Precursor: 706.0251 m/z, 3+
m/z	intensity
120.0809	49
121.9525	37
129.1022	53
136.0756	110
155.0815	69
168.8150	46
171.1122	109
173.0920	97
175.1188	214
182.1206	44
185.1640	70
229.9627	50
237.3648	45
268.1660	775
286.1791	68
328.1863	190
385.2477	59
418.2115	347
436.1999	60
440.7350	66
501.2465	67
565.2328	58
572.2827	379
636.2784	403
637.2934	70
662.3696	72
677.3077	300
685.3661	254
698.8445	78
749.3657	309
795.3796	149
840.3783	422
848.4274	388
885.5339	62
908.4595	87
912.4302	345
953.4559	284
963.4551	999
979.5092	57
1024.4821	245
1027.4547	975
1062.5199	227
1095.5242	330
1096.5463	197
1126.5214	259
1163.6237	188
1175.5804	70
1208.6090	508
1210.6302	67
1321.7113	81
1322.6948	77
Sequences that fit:
- IGAQSSNHLIAAIYNEQMR: high, 99%
Mods: none | Chemical formula: C90H146N28O29S | Error: +0.2 ppm | Intensity explained: 29% | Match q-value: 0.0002 | Observed mass: 2115.053 Da | Order taken from the database: I1-G2, A3-H8, N15-M18
Fragment ions: 136.08 [imm(Y)] | 171.11 [b2] | 175.12 [y1] | 677.31 [y5] | 795.38 [b8] | 840.38 [y6] | 908.46 [b9] | 953.46 [y7] | 1024.48 [y8] | 1095.52 [y9] | 1163.62 [b12] | 1208.61 [y10] | 1321.71 [y11]

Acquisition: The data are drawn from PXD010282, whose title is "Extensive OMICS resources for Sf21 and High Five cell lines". The study's record names Spodoptera frugiperda and Trichoplusia ni. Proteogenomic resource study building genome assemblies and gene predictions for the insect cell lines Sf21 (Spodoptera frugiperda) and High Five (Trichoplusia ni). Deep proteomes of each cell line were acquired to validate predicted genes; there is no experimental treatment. Conditions of this sample: strain: High Five; material: cells; extract: tryptic peptides, high pH reversed-phase prefractionated; method: MaxQuant Andromeda peak list, HCD FTMS. The proteins underwent trypsin digestion. Fragments with a clear isotope pattern were recalculated as singly charged ions.